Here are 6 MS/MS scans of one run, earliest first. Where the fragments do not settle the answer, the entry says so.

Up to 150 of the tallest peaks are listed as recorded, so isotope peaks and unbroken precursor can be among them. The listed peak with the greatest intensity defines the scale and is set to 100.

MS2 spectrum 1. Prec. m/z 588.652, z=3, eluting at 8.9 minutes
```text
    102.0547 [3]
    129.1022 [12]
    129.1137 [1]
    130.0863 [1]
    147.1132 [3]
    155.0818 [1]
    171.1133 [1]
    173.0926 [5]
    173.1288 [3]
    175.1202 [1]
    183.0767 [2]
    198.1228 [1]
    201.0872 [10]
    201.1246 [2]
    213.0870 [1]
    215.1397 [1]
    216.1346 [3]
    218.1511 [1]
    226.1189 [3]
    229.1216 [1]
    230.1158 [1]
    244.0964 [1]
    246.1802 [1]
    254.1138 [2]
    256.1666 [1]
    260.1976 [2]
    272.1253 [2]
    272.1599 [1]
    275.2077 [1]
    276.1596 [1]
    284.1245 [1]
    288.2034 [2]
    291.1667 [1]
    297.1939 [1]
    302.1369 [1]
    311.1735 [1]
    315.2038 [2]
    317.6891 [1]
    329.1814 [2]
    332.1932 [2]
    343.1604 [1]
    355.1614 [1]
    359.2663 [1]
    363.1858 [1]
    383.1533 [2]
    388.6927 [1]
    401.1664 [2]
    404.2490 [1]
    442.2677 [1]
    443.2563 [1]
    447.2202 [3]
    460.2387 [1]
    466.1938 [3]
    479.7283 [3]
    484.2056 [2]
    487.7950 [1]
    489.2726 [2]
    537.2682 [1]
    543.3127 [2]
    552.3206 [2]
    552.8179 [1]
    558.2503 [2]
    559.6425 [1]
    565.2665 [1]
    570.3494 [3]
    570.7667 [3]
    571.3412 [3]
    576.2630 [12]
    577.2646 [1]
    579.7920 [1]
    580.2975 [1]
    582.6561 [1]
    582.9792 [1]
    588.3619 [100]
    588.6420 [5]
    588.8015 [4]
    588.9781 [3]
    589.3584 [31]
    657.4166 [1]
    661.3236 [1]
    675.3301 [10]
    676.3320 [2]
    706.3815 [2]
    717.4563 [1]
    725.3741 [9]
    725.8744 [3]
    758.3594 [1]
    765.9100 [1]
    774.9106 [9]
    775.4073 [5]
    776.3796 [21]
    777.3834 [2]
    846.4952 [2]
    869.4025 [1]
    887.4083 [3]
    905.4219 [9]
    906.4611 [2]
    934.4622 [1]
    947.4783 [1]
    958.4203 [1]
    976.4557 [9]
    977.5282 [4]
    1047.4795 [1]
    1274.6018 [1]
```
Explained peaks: no assignments
Plausible peptides: no reliable match
Some peaks fit a peptide that may have been co-isolated: EAAETVEDNAK, charge 2, m/z 588.77; its peaks: y1 147.1132, b2 201.0872, y2 218.1511, b3 272.1253, y3 332.1932, b4 401.1664, y4 447.2202, y5 576.2630, y6 675.3301, y7 776.3796, y8 905.4219, y9 976.4557

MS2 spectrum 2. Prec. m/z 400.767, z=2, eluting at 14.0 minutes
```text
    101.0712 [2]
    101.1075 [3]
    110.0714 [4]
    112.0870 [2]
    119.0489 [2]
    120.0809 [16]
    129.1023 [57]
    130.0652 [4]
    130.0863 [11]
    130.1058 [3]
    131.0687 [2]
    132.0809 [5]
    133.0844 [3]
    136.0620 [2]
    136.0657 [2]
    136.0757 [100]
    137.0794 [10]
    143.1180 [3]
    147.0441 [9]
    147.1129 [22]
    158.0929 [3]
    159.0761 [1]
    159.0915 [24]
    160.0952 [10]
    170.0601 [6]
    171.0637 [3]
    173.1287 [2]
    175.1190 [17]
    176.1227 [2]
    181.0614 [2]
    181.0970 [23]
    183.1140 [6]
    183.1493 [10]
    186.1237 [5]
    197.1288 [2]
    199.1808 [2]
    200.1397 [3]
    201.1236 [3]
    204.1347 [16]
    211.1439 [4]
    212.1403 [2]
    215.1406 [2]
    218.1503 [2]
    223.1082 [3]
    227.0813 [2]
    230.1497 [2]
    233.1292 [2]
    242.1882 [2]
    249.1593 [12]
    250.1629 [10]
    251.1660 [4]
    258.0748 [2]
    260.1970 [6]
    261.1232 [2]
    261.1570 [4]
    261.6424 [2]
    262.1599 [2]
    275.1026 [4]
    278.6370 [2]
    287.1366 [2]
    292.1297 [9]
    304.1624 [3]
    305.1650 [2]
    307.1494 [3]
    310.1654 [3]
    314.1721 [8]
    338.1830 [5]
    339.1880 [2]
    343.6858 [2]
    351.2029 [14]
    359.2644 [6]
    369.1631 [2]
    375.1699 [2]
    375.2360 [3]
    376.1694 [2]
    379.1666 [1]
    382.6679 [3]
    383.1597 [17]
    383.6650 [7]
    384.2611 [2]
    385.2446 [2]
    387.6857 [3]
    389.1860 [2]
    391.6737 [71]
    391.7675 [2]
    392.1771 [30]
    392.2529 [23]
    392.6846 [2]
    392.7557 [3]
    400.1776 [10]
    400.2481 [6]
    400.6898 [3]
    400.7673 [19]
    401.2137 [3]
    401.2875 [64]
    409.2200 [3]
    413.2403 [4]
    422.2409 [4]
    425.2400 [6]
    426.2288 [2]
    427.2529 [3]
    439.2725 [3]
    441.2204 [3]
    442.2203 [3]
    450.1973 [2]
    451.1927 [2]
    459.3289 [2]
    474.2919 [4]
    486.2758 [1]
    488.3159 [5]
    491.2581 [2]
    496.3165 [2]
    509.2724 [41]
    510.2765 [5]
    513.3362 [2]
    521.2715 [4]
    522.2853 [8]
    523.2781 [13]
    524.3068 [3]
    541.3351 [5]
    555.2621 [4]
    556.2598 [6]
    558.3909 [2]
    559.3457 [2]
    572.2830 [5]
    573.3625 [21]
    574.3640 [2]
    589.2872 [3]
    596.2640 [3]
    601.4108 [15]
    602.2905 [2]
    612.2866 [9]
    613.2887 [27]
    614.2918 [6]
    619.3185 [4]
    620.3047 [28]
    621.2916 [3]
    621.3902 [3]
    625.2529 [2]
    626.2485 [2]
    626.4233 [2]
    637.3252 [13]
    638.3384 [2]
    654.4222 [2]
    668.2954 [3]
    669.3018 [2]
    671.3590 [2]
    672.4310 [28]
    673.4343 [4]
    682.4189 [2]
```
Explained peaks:
147.1129 → y1
260.1970 → y2
359.2644 → y3
474.2919 → y4
573.3625 → y5
672.4310 → y6
541.3351 → b5
654.4222 → b6
129.1023 → y1-H2O
130.0863 → y1-NH3
242.1882 → y2-H2O
211.1439 → b2-NH3
425.2400 → b4-NH3
524.3068 → b5-NH3
101.1075 → a1
513.3362 → a5
626.4233 → a6
392.2529 → parent-NH3++
400.7673 → parent++
130.1058 → y1-H2O isotope
392.7557 → parent-NH3++ isotope
574.3640 → y5 isotope
673.4343 → y6 isotope
Plausible peptides: {"KVVDVLK": 0.95}
Probable second peptide in the scan: YQSAFGK, charge 2, m/z 400.70; its peaks: y2 204.1347, b2 292.1297, y3 351.2029, y4 422.2409, b4 450.1973, y5 509.2724

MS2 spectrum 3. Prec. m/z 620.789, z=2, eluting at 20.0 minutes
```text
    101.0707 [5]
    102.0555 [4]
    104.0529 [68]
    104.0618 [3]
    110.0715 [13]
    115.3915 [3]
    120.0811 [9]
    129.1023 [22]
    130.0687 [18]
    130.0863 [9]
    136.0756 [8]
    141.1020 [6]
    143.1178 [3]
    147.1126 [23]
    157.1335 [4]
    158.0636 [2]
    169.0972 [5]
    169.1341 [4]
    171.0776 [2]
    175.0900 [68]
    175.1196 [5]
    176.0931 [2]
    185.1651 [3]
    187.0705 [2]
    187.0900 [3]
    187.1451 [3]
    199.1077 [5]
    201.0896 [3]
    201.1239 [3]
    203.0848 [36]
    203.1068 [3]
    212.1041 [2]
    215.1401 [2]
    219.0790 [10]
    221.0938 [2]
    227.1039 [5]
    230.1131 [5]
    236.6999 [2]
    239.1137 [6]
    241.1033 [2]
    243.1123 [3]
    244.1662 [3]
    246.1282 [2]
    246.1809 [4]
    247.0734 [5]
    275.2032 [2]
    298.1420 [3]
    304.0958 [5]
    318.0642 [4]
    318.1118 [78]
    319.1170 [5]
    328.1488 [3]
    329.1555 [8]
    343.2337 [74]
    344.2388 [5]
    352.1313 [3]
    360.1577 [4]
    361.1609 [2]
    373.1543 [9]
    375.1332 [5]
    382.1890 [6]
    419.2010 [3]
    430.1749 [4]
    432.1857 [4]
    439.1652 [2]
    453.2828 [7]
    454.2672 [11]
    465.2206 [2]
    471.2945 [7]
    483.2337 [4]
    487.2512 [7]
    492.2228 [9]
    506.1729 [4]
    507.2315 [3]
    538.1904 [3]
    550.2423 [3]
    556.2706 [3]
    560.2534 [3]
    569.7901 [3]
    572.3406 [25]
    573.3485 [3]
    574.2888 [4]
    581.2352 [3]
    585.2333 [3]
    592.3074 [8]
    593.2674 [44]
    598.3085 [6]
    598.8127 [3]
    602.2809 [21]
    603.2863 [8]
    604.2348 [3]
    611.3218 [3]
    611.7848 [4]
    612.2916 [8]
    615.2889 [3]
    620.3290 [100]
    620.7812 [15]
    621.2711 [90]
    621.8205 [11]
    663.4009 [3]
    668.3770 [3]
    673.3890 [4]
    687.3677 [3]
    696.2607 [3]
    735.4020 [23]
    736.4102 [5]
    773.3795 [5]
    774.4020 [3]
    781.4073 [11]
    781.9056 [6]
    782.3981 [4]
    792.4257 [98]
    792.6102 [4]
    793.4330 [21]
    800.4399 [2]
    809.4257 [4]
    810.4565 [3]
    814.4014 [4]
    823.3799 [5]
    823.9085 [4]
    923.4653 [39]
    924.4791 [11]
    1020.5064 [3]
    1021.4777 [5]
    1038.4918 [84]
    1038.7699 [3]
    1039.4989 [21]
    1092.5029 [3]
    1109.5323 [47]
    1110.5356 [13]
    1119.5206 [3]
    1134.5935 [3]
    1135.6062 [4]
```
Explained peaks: no assignments
Plausible peptides: unidentified

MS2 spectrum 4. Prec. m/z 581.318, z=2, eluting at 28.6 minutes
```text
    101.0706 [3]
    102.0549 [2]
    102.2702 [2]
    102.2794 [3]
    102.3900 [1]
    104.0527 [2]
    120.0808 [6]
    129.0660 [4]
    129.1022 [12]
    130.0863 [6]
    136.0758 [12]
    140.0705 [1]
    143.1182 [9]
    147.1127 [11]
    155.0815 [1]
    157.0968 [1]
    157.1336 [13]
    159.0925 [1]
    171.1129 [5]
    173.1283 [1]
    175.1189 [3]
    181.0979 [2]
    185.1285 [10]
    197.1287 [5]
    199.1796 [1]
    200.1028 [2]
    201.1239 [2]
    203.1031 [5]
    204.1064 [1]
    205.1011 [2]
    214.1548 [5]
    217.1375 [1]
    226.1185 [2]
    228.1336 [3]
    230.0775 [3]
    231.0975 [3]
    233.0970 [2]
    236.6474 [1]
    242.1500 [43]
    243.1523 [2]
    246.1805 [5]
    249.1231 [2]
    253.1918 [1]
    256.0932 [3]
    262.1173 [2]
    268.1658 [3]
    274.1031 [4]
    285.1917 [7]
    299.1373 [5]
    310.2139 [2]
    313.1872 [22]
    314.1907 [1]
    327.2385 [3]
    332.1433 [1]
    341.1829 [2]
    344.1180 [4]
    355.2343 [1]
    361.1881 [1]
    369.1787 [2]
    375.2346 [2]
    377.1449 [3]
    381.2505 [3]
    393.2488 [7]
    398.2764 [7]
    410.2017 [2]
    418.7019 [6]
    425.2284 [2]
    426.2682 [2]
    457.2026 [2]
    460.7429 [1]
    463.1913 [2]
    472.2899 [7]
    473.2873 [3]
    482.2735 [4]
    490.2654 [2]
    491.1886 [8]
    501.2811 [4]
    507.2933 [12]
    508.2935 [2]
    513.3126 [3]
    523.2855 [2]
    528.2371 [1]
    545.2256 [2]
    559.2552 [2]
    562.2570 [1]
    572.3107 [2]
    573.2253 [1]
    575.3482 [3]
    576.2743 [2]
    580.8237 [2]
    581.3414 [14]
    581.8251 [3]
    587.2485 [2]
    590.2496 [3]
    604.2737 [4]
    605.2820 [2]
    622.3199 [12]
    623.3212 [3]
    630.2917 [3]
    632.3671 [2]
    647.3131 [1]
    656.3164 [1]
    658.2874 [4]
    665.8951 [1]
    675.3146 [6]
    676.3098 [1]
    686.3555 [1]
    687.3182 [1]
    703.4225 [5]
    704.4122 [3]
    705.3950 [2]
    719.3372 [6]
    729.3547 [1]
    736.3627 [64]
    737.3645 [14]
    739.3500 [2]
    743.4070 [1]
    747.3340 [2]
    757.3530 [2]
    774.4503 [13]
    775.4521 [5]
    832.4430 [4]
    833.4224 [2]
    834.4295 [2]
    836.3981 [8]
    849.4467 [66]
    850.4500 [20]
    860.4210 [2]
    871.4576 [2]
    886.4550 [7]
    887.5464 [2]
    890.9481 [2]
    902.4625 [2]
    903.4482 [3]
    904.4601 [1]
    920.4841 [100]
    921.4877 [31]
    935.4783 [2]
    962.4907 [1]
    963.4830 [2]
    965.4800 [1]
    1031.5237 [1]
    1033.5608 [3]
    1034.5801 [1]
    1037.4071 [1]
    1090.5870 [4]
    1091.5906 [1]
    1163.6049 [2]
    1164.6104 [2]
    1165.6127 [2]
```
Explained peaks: no assignments
Plausible peptides: unidentified

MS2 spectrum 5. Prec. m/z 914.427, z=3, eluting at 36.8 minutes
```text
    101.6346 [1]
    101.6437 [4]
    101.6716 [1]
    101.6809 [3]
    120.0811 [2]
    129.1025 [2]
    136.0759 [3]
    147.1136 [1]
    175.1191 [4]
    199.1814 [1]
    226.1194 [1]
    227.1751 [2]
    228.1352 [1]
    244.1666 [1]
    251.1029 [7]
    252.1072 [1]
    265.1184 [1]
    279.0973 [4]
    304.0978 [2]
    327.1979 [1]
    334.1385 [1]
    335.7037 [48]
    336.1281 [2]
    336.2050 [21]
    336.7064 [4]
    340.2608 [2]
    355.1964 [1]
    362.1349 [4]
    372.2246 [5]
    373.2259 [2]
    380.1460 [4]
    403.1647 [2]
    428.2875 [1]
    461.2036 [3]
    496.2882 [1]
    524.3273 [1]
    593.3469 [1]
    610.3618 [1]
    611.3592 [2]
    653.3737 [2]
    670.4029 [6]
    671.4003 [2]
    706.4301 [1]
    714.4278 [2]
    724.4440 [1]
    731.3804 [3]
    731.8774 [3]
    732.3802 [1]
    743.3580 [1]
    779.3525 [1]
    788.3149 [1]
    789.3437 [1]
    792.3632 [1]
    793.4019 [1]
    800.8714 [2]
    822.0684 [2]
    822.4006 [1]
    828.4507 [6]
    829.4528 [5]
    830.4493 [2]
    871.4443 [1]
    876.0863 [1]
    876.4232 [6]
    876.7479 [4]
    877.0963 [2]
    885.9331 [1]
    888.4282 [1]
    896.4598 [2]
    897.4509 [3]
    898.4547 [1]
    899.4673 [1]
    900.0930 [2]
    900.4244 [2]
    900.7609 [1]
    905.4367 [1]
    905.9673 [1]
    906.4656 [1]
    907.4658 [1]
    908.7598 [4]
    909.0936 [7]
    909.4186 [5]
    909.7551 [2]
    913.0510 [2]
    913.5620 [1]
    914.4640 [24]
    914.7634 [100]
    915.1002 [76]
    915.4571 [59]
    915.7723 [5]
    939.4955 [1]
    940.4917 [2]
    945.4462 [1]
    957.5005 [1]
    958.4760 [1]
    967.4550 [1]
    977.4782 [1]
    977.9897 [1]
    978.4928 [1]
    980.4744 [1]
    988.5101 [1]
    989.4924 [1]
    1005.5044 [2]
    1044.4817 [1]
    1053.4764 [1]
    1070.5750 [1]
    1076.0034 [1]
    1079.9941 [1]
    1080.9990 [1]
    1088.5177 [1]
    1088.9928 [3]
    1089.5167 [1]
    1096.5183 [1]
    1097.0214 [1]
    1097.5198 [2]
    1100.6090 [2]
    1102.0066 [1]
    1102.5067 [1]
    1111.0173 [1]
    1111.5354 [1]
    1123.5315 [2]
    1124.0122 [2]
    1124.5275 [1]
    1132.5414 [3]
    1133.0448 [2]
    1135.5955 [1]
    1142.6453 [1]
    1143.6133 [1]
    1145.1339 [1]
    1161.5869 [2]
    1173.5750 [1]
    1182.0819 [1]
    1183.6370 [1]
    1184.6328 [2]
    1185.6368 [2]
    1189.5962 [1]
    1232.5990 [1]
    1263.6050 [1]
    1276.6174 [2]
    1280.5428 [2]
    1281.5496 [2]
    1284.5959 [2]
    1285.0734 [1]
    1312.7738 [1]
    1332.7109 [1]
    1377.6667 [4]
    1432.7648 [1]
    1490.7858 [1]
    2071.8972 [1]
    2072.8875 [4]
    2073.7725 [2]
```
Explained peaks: no assignments
Plausible peptides: unidentified

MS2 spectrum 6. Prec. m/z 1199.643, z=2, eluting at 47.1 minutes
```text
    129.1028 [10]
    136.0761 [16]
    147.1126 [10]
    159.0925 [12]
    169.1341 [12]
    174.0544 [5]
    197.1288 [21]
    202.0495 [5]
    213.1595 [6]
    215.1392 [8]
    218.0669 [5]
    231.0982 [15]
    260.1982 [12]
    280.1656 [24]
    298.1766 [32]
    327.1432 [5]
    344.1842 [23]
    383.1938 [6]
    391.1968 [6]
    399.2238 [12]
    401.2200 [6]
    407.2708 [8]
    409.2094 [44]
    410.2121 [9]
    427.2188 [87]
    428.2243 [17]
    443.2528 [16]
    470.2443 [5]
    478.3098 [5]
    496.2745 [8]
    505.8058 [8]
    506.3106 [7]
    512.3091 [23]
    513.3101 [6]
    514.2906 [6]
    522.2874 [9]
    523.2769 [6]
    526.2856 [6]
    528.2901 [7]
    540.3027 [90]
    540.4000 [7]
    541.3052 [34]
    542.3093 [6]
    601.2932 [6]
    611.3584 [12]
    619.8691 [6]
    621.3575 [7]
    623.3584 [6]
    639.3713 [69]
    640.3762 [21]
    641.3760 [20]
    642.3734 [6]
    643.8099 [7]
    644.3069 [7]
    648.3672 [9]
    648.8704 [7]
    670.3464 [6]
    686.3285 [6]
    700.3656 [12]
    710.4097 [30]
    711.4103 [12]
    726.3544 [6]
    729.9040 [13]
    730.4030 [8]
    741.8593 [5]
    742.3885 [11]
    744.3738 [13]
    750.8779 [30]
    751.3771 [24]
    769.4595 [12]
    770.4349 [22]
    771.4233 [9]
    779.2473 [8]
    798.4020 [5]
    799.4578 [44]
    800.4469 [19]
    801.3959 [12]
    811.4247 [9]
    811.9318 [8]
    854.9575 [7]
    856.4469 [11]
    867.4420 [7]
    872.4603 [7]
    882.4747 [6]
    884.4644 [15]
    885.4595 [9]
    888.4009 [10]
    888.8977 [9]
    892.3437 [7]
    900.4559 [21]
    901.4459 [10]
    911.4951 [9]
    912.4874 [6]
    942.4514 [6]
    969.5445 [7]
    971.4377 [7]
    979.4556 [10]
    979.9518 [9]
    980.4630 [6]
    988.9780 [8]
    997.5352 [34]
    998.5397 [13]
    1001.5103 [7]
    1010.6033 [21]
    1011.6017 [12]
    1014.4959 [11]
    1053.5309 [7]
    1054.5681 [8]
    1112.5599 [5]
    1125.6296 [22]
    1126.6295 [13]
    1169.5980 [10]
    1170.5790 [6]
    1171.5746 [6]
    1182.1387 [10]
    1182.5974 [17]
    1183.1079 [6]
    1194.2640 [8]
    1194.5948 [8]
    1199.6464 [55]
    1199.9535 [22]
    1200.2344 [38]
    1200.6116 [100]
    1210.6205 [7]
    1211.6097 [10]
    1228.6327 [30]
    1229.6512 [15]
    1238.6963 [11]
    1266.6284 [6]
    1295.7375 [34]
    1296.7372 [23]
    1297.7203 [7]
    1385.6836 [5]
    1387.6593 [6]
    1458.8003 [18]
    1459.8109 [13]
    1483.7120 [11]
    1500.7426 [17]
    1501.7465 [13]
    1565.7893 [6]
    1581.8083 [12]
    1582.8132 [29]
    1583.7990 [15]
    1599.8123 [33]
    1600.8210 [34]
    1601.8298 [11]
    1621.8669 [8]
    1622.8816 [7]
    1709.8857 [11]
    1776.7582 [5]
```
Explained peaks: no assignments
Plausible peptides: not identified

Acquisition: Species in the dataset: Cellulophaga lytica and Pseudosulfitobacter pseudonitzschiae. Sample details: material: cells from agar colonies; medium: RMAR agar (1.2% agar). Digestion was done with trypsin. MS2 spectra: HCD, acquired on Orbitrap Exploris 480.